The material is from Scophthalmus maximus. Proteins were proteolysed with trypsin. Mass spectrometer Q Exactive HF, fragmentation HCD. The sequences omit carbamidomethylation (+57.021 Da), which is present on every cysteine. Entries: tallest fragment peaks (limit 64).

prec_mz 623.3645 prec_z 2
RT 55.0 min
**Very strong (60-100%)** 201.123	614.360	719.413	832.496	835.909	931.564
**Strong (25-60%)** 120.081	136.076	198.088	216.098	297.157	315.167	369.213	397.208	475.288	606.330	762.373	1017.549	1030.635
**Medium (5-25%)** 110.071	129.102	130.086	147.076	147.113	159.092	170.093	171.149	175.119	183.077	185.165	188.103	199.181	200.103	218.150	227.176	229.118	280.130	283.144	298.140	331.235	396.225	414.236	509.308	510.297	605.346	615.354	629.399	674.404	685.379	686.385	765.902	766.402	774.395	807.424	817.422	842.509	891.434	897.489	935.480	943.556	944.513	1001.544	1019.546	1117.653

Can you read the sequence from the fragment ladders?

The precursor appears at m/z 623.3645 with charge 2+; its neutral mass is 1244.714 Da.

y series from the C-terminal end, starting value H2O + H+ (19.018):
y1 147.113: +128.095 = K
y2 218.150: +71.037 = A
y3 331.235: +113.085 = L/I
y5 475.288: +144.053 = a gap that fits G + S (order open)
y6 606.330: +131.042 = M
y7 719.413: +113.083 = L/I
y8 832.496: +113.083 = L/I
y9 931.564: +99.068 = V
y10 1030.635: +99.071 = V
Subtracting the last y ion from MH+: 215.09 = a gap that fits N + T, or Q + S (order open)

b series | from N-terminus | start H+ (1.007):
b2 216.098: +215.091 = a gap that fits N + T, or Q + S (order open)
b3 315.167: +99.069 = V
b4 414.236: +99.069 = V

These steps get as far as [215.091]VVLLM[144.053]LAK, leaving the gaps open. Each L may be isoleucine.

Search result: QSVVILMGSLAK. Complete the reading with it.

The gap of 215.091 is QS, calculated 215.091.
The gap of 144.053 is GS, calculated 144.053.
Calculated mass 1244.716 Da; observed 1244.714 Da.

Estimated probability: 0.99
Fragment matches:
147.113: y1
218.150: y2
331.235: y3
475.288: y5
606.330: y6
719.413: y7
832.496: y8
931.564: y9
1030.635: y10
216.098: b2
315.167: b3
414.236: b4
129.102: y1-H2O
130.086: y1-NH3
201.123: y2-NH3
198.088: b2-H2O
297.157: b3-H2O
298.140: b3-NH3
396.225: b4-H2O
397.208: b4-NH3
509.308: b5-H2O
510.297: b5-NH3
897.489: b9-H2O
188.103: a2
614.360: parent-H2O++
199.181: int. IL-CO
227.176: int. IL